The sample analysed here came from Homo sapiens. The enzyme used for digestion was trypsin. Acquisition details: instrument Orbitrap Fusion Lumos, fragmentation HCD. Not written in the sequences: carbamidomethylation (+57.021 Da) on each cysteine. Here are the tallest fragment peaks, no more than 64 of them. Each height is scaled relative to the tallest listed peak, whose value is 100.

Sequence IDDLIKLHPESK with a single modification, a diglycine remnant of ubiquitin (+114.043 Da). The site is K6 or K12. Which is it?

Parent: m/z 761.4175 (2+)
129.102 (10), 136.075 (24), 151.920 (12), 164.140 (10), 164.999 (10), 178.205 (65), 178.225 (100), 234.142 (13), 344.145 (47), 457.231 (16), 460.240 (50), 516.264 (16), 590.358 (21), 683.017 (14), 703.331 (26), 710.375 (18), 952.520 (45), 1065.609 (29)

Supporting ion data: y2 at 234.142, y4 at 460.240 and y6 at 710.375. Fit: K6, not K12. K6 carries the modification: IDDLIK[GG]LHPESK.

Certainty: almost certain, 99%
Fragment ions:
129.102 → y1-H2O
234.142 → y2
344.145 → b3
457.231 → b4
460.240 → y4
710.375 → y6
952.520 → y7
1065.609 → y8